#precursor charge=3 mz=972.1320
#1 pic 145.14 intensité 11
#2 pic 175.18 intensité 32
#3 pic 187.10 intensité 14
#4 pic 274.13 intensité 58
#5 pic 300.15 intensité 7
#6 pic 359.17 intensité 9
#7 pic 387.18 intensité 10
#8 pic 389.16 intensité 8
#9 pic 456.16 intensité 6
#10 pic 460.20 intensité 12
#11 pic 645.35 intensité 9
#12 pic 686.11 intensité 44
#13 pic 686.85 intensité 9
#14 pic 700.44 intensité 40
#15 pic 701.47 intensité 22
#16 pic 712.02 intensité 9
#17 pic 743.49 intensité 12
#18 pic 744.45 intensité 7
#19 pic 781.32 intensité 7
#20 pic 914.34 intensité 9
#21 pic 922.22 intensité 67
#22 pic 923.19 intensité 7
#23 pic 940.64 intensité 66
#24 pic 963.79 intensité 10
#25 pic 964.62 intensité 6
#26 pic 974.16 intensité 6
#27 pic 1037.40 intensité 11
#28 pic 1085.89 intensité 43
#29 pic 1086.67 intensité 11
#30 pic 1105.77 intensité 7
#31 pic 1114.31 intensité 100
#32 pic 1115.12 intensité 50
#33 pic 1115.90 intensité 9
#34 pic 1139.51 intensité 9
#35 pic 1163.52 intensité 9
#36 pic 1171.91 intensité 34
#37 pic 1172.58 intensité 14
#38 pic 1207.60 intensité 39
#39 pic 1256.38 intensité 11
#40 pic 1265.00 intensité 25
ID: SGEIDADGPETPFIDAEAQRDPTAAGKR
How sure: 90%
Mass error: +0.0 ppm
Share of listed intensity explained: 61%
Cleavages seen: 12 of 27
Observed mass: 2913.374 Da
Ion assignments: 145.14: b2, 175.18: y1, 274.13: b3, 359.17: a4, 387.18: b4, 686.11: y13^2, 700.44: y7, 701.47: y7 iso1, 743.49: y14^2, 781.32: y22^3, 914.34: b27^3, 922.22: y17^2, 1037.40: y19^2, 1085.89: y20^2, 1114.31: y21^2, 1171.91: y22^2, 1265.00: y24^2

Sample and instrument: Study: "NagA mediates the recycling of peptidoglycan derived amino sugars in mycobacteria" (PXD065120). The sample was taken from Mycolicibacterium smegmatis. Conditions of this sample: material: whole cells; medium: Middlebrook 7H9; time: mid-exponential phase (OD600 0.8); genotype: nagA deletion mutant. Proteins were digested with trypsin. The mass spectrometer was Orbitrap Fusion. Fragments were measured at unit resolution, so match them within 0.5 m/z.